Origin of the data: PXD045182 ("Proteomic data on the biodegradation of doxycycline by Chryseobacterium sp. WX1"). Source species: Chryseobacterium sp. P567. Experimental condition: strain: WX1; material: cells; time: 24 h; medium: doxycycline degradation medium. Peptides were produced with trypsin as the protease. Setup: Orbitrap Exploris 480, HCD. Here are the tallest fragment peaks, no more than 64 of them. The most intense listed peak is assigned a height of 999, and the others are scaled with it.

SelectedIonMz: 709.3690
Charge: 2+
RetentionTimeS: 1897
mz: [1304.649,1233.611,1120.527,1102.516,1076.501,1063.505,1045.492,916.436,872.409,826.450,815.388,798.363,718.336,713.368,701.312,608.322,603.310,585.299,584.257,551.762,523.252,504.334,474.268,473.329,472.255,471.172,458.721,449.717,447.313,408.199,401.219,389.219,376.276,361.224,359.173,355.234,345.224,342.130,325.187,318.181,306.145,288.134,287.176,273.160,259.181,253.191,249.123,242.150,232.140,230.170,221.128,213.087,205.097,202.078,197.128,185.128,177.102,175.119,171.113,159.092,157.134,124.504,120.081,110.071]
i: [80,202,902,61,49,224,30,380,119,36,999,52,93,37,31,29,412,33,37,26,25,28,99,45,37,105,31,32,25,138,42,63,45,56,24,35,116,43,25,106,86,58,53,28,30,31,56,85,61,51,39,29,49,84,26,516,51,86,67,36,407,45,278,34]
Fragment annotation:
mz,ion
120.08,imm(F)
157.13,a2+
171.11,int. IG
175.12,y1+
177.10,int. GF-CO
185.13,b2+
205.10,int. GF
213.09,int. PD
221.13,int. FT-CO
232.14,y2+
242.15,int. AIG
249.12,int. FT
288.13,int. GFT-H2O
306.15,int. GFT
318.18,int. IGF
342.13,int. PDE
345.22,y3+
355.23,b4+
389.22,int. AIGF
408.20,y7++
449.72,y8-H2O++
458.72,y8++
471.17,int. PDEE
474.27,y4+
523.25,y9-H2O++
551.76,y10-H2O++
584.26,int. PDEEI
585.30,y5-H2O+
603.31,y5+
701.31,y6-NH3+
718.34,y6+
798.36,y7-NH3+
815.39,y7+
916.44,y8+
1045.49,y9-H2O+
1063.51,y9+
1102.52,y10-H2O+
1120.53,y10+
1233.61,y11+
1304.65,y12+
Likeliest peptide: IAIGFTPDEEIGR
Confidence: near certain, 99%
Error: -1.0 ppm
Explained intensity: 86%
Precursor neutral mass: 1416.723 Da